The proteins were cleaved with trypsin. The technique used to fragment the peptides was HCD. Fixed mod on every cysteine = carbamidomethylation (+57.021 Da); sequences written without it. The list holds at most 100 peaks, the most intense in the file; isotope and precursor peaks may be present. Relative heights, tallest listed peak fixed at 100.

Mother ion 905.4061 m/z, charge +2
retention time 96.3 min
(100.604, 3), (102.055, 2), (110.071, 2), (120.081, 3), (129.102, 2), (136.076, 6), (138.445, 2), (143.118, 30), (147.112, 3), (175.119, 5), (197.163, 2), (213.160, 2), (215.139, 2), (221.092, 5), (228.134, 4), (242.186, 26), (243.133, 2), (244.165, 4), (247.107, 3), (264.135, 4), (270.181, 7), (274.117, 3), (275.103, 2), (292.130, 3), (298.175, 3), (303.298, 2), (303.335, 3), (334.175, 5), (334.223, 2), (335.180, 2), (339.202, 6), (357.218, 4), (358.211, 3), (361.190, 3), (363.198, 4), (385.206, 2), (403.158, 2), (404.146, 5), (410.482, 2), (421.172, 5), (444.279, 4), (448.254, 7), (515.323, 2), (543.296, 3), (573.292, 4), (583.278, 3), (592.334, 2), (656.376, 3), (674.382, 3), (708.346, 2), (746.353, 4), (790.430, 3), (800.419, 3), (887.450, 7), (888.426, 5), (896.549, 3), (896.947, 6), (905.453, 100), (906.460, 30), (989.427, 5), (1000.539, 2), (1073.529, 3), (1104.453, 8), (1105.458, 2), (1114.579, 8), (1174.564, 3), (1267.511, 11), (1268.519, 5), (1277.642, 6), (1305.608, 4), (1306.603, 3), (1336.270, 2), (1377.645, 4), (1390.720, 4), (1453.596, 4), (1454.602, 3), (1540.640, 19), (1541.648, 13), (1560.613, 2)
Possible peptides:
1. (carb)-LISWYDNEYGYSTR 75%
2. anything else 25%
Neutral mass: 1808.798 Da
Fragment matches: 102.055 = E immonium, 129.102 = a1, 136.076 = Y immonium, 175.119 = y1, 242.186 = a2, 270.181 = b2, 339.202 = b3-H2O, 357.218 = b3, 363.198 = y3, 543.296 = b4, 583.278 = y5, 746.353 = y6, 989.427 = y8, 1104.453 = y9, 1105.458 = y9+i, 1267.511 = y10, 1268.519 = y10+i, 1453.596 = y11, 1454.602 = y11+i, 1540.640 = y12, 1541.648 = y12+i